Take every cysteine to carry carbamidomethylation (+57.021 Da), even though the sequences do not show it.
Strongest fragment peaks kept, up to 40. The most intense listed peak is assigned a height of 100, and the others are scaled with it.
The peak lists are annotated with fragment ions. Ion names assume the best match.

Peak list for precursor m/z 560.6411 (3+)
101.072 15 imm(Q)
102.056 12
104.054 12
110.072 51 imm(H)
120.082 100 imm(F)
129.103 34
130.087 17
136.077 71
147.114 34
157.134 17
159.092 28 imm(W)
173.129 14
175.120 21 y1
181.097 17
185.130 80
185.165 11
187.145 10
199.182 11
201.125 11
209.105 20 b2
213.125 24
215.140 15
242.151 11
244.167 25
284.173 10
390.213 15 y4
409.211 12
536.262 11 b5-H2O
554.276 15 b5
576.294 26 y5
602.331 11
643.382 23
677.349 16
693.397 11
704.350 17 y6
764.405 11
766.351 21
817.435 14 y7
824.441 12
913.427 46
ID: AHPTFPIVLQWTGGR - secure, 99%
PTMs: none | Theoretical neutral mass: 1678.8944 Da | Explained intensity: 36% | Cleavages seen: 7 of 14 | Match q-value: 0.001 | Observed mass: 1678.901 Da | Order not shown by the fragments: A1-H2, P3-F5, P6-V8, T12-G14

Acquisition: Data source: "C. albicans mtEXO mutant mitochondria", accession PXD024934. Biological source: Candida albicans. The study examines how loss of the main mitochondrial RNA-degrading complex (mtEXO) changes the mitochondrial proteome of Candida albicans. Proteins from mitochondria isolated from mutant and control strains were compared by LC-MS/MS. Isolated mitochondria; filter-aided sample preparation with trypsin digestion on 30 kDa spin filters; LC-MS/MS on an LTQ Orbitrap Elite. Recorded for this sample: material: isolated mitochondria; extract: FASP trypsin digest. The digesting enzyme was trypsin. Data were collected with HCD fragmentation on LTQ Orbitrap Elite.